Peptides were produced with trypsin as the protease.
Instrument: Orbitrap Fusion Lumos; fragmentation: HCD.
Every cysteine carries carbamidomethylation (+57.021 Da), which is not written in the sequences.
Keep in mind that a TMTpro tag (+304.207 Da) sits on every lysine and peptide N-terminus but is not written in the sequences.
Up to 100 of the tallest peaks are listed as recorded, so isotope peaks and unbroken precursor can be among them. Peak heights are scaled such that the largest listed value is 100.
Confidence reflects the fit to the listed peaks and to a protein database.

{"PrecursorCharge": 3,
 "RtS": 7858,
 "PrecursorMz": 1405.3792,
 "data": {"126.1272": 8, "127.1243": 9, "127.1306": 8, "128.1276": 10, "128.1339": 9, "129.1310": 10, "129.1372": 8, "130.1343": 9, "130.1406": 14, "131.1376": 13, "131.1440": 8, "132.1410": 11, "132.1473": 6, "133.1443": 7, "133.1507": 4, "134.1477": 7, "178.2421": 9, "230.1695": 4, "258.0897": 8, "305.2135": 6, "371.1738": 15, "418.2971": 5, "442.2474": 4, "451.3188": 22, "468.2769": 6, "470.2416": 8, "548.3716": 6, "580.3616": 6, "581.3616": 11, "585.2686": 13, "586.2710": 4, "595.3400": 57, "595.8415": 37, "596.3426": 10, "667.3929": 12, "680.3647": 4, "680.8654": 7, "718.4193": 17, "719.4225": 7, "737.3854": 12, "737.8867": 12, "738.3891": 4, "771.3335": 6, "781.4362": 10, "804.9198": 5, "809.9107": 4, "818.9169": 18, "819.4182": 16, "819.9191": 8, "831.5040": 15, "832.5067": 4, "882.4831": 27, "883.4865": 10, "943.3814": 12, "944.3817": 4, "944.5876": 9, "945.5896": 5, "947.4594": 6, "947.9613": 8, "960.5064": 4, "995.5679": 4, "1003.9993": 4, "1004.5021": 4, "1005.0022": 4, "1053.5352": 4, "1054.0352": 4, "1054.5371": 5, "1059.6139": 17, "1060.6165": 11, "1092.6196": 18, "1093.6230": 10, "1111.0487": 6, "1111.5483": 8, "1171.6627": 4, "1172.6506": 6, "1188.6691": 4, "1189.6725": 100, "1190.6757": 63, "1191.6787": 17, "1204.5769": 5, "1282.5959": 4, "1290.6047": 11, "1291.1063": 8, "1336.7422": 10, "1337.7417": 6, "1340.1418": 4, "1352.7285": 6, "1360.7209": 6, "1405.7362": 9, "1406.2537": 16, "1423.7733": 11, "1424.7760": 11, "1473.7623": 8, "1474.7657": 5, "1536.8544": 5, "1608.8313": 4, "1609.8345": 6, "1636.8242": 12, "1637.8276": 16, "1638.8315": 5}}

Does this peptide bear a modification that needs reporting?
No, none to report.

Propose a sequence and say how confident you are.
YLHLLDGNENYPCLVDADGDVISFPPITNSEK
Certainty: firm, 99%

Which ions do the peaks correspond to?
- 126.1272: reporter
- 127.1243: reporter
- 127.1306: reporter
- 128.1276: reporter
- 128.1339: reporter
- 129.1310: reporter
- 129.1372: reporter
- 130.1343: reporter
- 130.1406: reporter
- 131.1376: reporter
- 131.1440: reporter
- 132.1410: reporter
- 132.1473: reporter
- 133.1443: reporter
- 133.1507: reporter
- 134.1477: reporter
- 258.0897: int(PC)
- 305.2135: tag ion
- 371.1738: int(PCL)
- 451.3188: y1
- 468.2769: b1
- 470.2416: int(PCLV)
- 580.3616: y2
- 581.3616: b2
- 585.2686: int(PCLVD)
- 586.2710: int(PCLVD) iso1
- 595.3400: y8 2+
- 595.8415: y8 2+ iso1
- 596.3426: y8 2+ iso2
- 667.3929: y3
- 680.3647: b9 2+
- 680.8654: b9 2+ iso1
- 718.4193: b3
- 719.4225: b3 iso1
- 737.3854: b10 2+
- 737.8867: b10 2+ iso1
- 738.3891: b10 2+ iso2
- 781.4362: y4
- 809.9107: b11-H2O 2+
- 818.9169: b11 2+
- 819.4182: b11 2+ iso1
- 819.9191: b11 2+ iso2
- 831.5040: b4
- 832.5067: b4 iso1
- 882.4831: y5
- 883.4865: y5 iso1
- 944.5876: b5
- 945.5896: b5 iso1
- 947.4594: b13 2+
- 947.9613: b13 2+ iso1
- 995.5679: y6
- 1003.9993: b14 2+
- 1004.5021: b14 2+ iso1
- 1005.0022: b14 2+ iso2
- 1053.5352: b15 2+
- 1054.0352: b15 2+ iso1
- 1054.5371: b15 2+ iso2
- 1059.6139: b6
- 1060.6165: b6 iso1
- 1092.6196: y7
- 1093.6230: y7 iso1
- 1111.0487: b16 2+
- 1111.5483: b16 2+ iso1
- 1171.6627: y8-H2O
- 1172.6506: y8-NH3
- 1189.6725: y8
- 1190.6757: y8 iso1
- 1191.6787: y8 iso2
- 1336.7422: y9
- 1337.7417: y9 iso1
- 1423.7733: y10
- 1424.7760: y10 iso1
- 1473.7623: b10
- 1474.7657: b10 iso1
- 1536.8544: y11
- 1608.8313: a11
- 1609.8345: a11 iso1
- 1636.8242: b11
- 1637.8276: b11 iso1
- 1638.8315: b11 iso2

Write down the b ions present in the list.
b1, b2, b3, b4, b5, b6, b9, b10, b11, b13, b14, b15 and b16.

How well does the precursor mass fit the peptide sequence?
theoretical_mz=1405.3798; error=-0.4 ppm.

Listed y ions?
y1, y2, y3, y4, y5, y6, y7, y8, y9, y10 and y11.